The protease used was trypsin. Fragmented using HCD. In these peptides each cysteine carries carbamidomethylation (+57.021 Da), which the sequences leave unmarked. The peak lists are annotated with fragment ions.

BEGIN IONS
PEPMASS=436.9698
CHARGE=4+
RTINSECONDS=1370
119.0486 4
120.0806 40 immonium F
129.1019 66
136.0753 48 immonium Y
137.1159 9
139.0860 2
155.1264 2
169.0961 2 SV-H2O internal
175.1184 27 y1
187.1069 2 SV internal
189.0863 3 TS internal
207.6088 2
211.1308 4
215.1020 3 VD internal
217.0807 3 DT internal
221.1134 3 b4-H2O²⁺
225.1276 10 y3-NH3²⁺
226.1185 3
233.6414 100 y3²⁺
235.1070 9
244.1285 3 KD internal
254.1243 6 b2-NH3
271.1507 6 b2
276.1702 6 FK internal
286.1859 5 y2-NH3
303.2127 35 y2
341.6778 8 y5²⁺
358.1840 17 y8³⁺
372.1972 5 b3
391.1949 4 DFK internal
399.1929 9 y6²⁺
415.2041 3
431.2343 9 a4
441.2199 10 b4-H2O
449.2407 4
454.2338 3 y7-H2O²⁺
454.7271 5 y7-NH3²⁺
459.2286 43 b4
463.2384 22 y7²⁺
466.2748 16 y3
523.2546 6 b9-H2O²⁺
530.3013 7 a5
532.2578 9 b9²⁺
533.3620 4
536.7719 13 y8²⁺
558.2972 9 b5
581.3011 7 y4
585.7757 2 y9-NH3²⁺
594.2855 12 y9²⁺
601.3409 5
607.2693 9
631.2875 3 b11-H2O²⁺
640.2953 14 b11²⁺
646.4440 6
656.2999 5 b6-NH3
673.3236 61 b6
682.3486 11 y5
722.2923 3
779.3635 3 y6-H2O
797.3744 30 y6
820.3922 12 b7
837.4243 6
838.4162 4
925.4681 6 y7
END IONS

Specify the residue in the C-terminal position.
That is arginine (R).

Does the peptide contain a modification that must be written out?
No.

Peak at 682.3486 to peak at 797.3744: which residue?
Observed difference: 115.0258. Matching residue: aspartate (D). Residue mass: 115.0269.

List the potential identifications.
NRTSVDFKDTDYKR
How sure: very strong, 99%

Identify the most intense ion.
At m/z 233.6414: y3²⁺, corresponding to the last 3 residues (YKR), charge 2+.